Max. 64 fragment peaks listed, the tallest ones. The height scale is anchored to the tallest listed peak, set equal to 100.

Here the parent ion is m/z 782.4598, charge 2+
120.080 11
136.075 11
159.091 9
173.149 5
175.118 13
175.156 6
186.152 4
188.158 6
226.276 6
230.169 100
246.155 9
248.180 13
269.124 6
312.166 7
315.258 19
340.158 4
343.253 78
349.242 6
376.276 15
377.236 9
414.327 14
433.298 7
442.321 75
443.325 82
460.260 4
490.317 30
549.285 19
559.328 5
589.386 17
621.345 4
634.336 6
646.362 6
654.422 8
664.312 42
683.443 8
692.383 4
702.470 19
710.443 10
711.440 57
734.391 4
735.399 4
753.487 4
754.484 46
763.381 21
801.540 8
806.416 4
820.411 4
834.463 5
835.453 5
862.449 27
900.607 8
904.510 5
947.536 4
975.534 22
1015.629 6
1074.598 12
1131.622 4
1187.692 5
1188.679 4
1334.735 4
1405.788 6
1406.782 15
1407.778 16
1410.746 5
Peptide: [TMT6plex]-FGDDVVLVGGK[TMT6plex]
Match probability: 99%
Elemental formula: C66[13C]8H120N14[15N]2O20
Calculated monoisotopic mass: 1562.9074 Da
Explained intensity: 39%
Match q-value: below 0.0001
Neutral mass: 1562.905 Da
Stretches of unproven order: G2-D3
Peak labels:
120.080 11 immonium F
136.075 11 ?
159.091 9 ?
173.149 5 ?
175.118 13 ?
175.156 6 ?
186.152 4 ?
188.158 6 ?
226.276 6 ?
230.169 100 intact tag
246.155 9 ?
248.180 13 ?
269.124 6 ?
312.166 7 ?
315.258 19 ?
340.158 4 ?
343.253 78 ?
349.242 6 a1
376.276 15 y1
377.236 9 b1
414.327 14 ?
433.298 7 y2
442.321 75 ?
443.325 82 ?
460.260 4 ?
490.317 30 y3
549.285 19 b3
559.328 5 ?
589.386 17 y4
621.345 4 ?
634.336 6 ?
646.362 6 ?
654.422 8 ?
664.312 42 b4
683.443 8 ?
692.383 4 ?
702.470 19 y5
710.443 10 ?
711.440 57 ?
734.391 4 ?
735.399 4 ?
753.487 4 ?
754.484 46 ?
763.381 21 b5
801.540 8 y6
806.416 4 ?
820.411 4 ?
834.463 5 ?
835.453 5 ?
862.449 27 b6
900.607 8 y7
904.510 5 ?
947.536 4 a7
975.534 22 b7
1015.629 6 y8
1074.598 12 b8
1131.622 4 b9
1187.692 5 ?
1188.679 4 ?
1334.735 4 ?
1405.788 6 ?
1406.782 15 ?
1407.778 16 ?
1410.746 5 ?

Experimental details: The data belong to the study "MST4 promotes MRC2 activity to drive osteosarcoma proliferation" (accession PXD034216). Material from Homo sapiens was analysed. Recorded for this sample: strain: SaOS-2; material: osteosarcoma cells; tmt mix: MST4 overexpression and empty vector control, three replicates each. Proteolysis was carried out with trypsin. The spectra come from Orbitrap Fusion, and fragmentation was by HCD.